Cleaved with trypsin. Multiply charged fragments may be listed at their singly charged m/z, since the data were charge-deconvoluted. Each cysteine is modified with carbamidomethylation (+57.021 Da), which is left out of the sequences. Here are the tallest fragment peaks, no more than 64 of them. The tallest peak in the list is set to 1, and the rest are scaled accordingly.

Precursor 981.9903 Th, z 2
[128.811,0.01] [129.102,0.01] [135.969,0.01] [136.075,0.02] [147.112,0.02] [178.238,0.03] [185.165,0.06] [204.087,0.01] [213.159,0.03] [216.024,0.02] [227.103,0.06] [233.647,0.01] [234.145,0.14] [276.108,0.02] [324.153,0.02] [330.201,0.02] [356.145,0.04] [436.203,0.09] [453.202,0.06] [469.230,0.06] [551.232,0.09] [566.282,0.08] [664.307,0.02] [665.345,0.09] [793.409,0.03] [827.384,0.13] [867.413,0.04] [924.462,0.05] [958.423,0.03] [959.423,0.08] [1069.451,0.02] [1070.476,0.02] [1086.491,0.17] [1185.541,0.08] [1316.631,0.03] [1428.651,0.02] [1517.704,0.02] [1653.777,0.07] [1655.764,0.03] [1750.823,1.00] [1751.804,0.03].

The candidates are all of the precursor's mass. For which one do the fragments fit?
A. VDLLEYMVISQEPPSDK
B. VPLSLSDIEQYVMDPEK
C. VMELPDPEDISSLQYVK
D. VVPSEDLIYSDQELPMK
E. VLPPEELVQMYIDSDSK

Pick E, VLPPEELVQMYIDSDSK. Number of matched b and y ions: 1 for A, 3 for B, 1 for C, 1 for D and 13 for E.

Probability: 0.99
Marked peaks: y_15+ = 1750.82; y_9+ = 1086.49; y_2+ = 234.15; y_7+ = 827.38; b_6+ = 665.35; y_5+ = 551.23; y_4+ = 436.20; y_10+ = 1185.54; int PPEEL = 566.28; y_14+ = 1653.78; int PPEE = 453.20; a_2+ = 185.17; int PEEL = 469.23; int PE = 227.10; int PEE = 356.15; y_15-NH3++ = 867.41; b_2+ = 213.16; y_8+ = 958.42; y_1+ = 147.11; y_9-NH3+ = 1069.45; y_6+ = 664.31; imm(Y) = 136.08; int PPE = 324.15; y_1-H2O+ = 129.10